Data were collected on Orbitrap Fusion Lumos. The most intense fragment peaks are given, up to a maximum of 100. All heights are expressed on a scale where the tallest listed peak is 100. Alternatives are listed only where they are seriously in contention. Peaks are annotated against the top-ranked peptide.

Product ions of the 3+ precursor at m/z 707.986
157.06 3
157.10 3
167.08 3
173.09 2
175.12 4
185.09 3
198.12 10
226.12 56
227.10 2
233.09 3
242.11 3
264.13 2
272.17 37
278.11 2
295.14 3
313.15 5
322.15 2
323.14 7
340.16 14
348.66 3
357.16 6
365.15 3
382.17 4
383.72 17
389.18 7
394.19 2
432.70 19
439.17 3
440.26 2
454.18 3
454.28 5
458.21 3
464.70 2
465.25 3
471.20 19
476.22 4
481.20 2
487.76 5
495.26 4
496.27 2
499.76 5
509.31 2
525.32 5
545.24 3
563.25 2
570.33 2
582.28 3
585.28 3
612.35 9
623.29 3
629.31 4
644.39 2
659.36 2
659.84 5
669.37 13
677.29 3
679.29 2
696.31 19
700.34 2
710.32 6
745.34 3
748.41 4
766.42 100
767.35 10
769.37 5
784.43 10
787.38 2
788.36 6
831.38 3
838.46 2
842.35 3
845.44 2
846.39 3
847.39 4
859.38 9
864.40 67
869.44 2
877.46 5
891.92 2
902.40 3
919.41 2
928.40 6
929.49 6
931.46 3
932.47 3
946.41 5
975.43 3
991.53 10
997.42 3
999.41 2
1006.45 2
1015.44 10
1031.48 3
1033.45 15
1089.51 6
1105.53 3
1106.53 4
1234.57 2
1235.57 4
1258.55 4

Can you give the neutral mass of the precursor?
2120.936 Da = 3 × (m/z − 1.00728).

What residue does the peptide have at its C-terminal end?
It is arginine (R).

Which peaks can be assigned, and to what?
157.10 [int. SP-CO]; 167.08 [int. SP-H2O]; 175.12 [y1]; 185.09 [int. SP]; 198.12 [int. PQ-CO]; 226.12 [int. PQ]; 242.11 [int. PGS]; 272.17 [y2]; 295.14 [int. SPQ-H2O]; 313.15 [int. SPQ]; 322.15 [b3-H2O]; 323.14 [b3-NH3]; 340.16 [b3]; 357.16 [int. PQM]; 383.72 [y8-H3PO4(2+)]; 389.18 [int. PQY]; 432.70 [y8(2+)]; 439.17 [y3]; 454.18 [b4-NH3]; 454.28 [y4-H3PO4]; 471.20 [b4]; 476.22 [int. PQYS]; 496.27 [y10-H3PO4(2+)]; 525.32 [y5-H3PO4]; 563.25 [int. PQYSS]; 582.28 [int. PQMPQ]; 612.35 [y6-H3PO4]; 623.29 [y5]; 669.37 [y7-H3PO4]; 679.29 [b6-NH3]; 696.31 [b6]; 710.32 [y6]; 745.34 [int. PQMPQY]; 766.42 [y8-H3PO4]; 767.35 [y7]; 831.38 [a7]; 842.35 [b7-NH3]; 846.39 [y8-H2O]; 859.38 [b7]; 864.40 [y8]; 928.40 [b8-H2O]; 946.41 [b8]; 975.43 [y9-NH3]; 991.53 [y10-H3PO4]; 1015.44 [b9-H2O]; 1033.45 [b9]; 1089.51 [y10]; 1258.55 [b11]

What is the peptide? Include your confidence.
NPQMPQYSSPQPGSALS[+79.9663]PR (high, 99%)

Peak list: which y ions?
y1, y2, y3, y5, y6, y7, y8 and y10.

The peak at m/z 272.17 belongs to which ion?
What appears at m/z 272.17 is y2, namely the last 2 residues (PR), charge 1+.